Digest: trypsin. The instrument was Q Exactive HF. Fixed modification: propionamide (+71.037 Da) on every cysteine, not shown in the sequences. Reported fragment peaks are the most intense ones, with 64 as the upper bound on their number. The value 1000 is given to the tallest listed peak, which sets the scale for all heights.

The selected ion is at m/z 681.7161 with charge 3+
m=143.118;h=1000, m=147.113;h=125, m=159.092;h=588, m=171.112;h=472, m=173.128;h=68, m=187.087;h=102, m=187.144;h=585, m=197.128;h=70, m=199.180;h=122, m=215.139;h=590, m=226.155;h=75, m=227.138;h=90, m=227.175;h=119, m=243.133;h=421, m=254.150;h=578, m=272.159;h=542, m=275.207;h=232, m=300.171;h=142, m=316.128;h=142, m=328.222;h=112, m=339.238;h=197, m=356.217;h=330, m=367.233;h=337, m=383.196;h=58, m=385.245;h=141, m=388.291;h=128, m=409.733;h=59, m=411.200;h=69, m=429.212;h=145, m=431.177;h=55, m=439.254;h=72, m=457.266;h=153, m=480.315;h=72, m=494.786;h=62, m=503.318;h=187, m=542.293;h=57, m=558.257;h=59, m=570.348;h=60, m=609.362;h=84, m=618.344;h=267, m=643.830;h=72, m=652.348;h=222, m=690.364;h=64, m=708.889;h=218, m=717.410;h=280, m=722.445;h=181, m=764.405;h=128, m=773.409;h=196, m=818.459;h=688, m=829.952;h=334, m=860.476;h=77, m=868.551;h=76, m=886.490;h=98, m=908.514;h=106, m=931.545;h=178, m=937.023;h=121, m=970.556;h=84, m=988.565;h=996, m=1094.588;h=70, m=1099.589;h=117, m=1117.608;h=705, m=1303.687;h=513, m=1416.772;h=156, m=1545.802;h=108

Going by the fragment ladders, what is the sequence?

The precursor has m/z 681.7161 and charge 3+, which gives a neutral mass of 2042.126 Da.

Starting from water plus a proton (19.018), the y series reads from the C-terminus:
y1 147.113: +128.095 = K
y2 275.207: +128.094 = K
y3 388.291: +113.084 = L/I
y4 503.318: +115.027 = D
y5 618.344: +115.026 = D
y6 717.410: +99.066 = V
y7 818.459: +101.049 = T
y8 931.545: +113.086 = L/I
y9 988.565: +57.020 = G
y10 1117.608: +129.043 = E
y11 1303.687: +186.079 = W
y12 1416.772: +113.085 = L/I
y13 1545.802: +129.030 = E
Whole peptide (MH+) minus the last y ion: 497.33 = an open gap

b series read N-terminus first; origin at a proton (1.007):
b2 171.112: +170.105 = a mass that would fit A + V, or G + L/I
b3 272.159: +101.047 = T
b4 385.245: +113.086 = L/I

From b 385.245, y 1545.802 and the neutral mass: 113.09 = L/I

What the steps support is <170.105>TLLELWEGLTVDDLKK; they leave the rest open. Read L as L or I.

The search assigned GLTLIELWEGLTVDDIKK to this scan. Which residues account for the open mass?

170.105 Da is GL, whose residues add up to 170.106.
The whole peptide comes to 2042.130 Da, against 2042.126 measured.

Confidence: near certain, 99%
Peak identities:
a2	143.118
y9	988.565
y10	1117.608
y7	818.459
internal LT	215.139
Imm-W	159.092
internal LT-28	187.144
b3-18	254.150
b3	272.159
y11	1303.687
b2	171.112
internal IE	243.133
b4-18	367.233
y14^2	829.952
internal LIE	356.217
y6	717.410
y5	618.344
y2	275.207
y11^2	652.348
y12^2	708.889
y13^2	773.409
y4	503.318
b7-18	722.445
y8	931.545
y12	1416.772
y8-18^2	457.266
internal ELW	429.212
internal LW	300.171
internal WE	316.128
b4	385.245
y3	388.291
y13-18^2	764.405
y1	147.113
internal LI-28	199.180
y16^2	937.023
internal LI	227.175
y10-18	1099.589
internal LTL	328.222
y13	1545.802
b8-18	908.514
y15^2	886.490
y9-18	970.556
b6-18	609.362
b5-18	480.315
y11-17^2	643.830
b10-18	1094.588
internal LT-18	197.128
internal ELW-18	411.200
y9^2	494.786
internal ELWE	558.257
y7^2	409.733
internal IELW	542.293
internal TVDD	431.177